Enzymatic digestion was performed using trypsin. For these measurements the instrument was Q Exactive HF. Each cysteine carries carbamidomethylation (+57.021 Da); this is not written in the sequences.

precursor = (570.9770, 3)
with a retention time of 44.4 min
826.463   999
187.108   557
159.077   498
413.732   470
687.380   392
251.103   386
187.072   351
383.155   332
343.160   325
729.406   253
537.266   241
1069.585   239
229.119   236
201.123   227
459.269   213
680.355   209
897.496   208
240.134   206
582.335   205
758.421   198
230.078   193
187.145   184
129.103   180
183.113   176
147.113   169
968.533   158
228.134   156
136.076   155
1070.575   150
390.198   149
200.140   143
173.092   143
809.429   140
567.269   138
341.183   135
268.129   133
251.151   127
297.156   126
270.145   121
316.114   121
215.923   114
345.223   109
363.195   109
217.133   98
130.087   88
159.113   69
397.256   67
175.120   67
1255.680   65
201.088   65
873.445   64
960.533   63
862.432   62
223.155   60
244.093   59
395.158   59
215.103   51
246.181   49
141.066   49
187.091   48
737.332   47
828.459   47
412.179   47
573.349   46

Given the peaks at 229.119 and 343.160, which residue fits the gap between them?
The interval measures 114.041 and matches asparagine (N), residue mass 114.043.

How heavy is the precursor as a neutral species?
1709.909 Da; that is (m/z − 1.00728) times 3.

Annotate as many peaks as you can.
147.113: y1 | 397.256: y3 | 582.335: y5 | 729.406: y6 | 826.463: y7 | 413.732: y7^2 | 897.496: y8 | 968.533: y9 | 1069.585: y10 | 1255.680: y12 | 229.119: b2 | 343.160: b3 | 129.103: y1-H2O | 130.087: y1-NH3 | 809.429: y7-NH3 | 201.123: a2 | 240.134: AAP internal | 341.183: TAAP internal | 567.269: PFANH internal | 680.355: PFANHL internal

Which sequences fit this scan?
IDNLSVTAAPFANHLK, 0.99

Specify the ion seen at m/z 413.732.
What appears at m/z 413.732 is y7^2, namely the last 7 residues (PFANHLK), charge 2+.